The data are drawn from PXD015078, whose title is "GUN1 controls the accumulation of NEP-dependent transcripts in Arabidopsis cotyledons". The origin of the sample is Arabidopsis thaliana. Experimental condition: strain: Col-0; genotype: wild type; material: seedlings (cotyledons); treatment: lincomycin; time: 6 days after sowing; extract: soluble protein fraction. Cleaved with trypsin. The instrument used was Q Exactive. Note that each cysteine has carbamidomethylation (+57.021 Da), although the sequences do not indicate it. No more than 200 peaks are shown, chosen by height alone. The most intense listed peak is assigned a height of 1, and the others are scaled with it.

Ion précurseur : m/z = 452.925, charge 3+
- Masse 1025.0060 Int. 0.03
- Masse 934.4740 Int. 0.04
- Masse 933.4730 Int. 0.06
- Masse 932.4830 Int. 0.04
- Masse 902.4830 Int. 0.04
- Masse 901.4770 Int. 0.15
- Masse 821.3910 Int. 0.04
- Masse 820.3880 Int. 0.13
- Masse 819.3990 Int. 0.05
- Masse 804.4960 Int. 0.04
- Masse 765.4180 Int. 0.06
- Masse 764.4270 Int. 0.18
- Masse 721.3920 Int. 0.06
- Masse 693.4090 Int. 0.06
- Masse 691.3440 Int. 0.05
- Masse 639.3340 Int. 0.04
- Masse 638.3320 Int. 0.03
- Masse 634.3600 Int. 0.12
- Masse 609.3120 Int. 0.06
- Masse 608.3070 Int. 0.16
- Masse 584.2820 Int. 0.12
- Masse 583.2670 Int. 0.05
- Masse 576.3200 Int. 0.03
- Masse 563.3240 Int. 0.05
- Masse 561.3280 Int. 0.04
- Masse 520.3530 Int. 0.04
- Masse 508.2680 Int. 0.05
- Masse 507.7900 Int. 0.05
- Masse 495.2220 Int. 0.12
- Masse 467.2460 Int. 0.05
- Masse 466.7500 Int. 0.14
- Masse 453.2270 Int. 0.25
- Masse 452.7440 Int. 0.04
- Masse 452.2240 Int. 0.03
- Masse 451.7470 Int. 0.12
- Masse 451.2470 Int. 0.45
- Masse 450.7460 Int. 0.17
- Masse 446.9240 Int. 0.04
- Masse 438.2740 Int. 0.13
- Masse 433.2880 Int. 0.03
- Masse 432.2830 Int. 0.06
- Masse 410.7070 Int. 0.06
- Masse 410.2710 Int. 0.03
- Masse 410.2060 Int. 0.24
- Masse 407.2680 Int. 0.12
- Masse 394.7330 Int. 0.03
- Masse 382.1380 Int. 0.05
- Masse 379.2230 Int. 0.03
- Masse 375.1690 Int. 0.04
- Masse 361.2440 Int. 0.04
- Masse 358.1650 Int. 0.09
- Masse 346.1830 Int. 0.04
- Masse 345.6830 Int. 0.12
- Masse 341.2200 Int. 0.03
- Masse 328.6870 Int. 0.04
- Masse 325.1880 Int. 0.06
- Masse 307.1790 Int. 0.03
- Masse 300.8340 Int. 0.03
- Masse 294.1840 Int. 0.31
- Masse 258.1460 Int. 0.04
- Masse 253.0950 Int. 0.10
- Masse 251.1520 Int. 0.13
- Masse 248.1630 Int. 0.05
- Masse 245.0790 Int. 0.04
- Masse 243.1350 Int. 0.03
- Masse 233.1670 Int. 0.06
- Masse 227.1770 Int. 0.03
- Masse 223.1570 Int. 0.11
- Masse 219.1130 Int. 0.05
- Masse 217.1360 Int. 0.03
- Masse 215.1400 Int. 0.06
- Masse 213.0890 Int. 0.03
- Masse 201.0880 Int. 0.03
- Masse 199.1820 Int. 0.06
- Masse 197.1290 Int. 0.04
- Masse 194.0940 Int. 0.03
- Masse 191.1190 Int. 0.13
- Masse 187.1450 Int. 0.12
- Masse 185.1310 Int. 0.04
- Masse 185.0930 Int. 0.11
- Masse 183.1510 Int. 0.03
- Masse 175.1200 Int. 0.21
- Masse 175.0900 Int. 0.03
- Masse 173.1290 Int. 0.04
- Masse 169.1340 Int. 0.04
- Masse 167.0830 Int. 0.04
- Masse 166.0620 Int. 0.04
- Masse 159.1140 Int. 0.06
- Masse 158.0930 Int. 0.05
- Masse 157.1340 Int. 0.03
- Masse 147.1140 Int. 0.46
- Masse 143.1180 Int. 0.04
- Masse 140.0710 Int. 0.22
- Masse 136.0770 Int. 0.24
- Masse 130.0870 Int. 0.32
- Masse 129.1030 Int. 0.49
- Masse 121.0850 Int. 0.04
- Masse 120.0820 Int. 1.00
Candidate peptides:
- QTLIHDELLFK (prob. 0.99)
Modified residues: none | Chemical formula: C63H101N15O18 | Explained intensity: 64% | Cleavages seen: 7 of 10 | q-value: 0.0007 | Observed mass: 1355.753 Da | Residues the ladder does not order: Q1-L3, D6-E7
What each peak is: 120.0820 (immonium F), 121.0850 (immonium F isotope), 129.1030 (y1-H2O), 130.0870 (y1-NH3), 147.1140 (y1), 187.1450 (int TL-CO), 197.1290 (int TL-H2O), 199.1820 (int LI-CO), 213.0890 (b2-NH3), 215.1400 (int TL), 223.1570 (int IH-CO), 227.1770 (int LI), 243.1350 (int EL), 245.0790 (int DE), 251.1520 (int IH), 253.0950 (int HD), 294.1840 (y2), 325.1880 (b3-H2O), 345.6830 (b6-H2O(2+)), 346.1830 (b6-H2O(2+) isotope), 358.1650 (int DEL), 382.1380 (int HDE), 407.2680 (y3), 410.2060 (b7-H2O(2+)), 410.7070 (b7-H2O(2+) isotope), 438.2740 (b4-H2O), 446.9240 (precursor-H2O(3+)), 451.2470 (y7(2+)), 451.7470 (y7(2+) isotope), 466.7500 (b8-H2O(2+)), 467.2460 (b8-NH3(2+)), 495.2220 (int IHDE), 507.7900 (y8(2+)), 520.3530 (y4), 576.3200 (b5-NH3), 691.3440 (b6-NH3), 764.4270 (y6), 819.3990 (b7-H2O), 820.3880 (b7-NH3), 821.3910 (b7-NH3 isotope), 901.4770 (y7), 902.4830 (y7 isotope), 932.4830 (b8-H2O), 933.4730 (b8-NH3), 934.4740 (b8-NH3 isotope)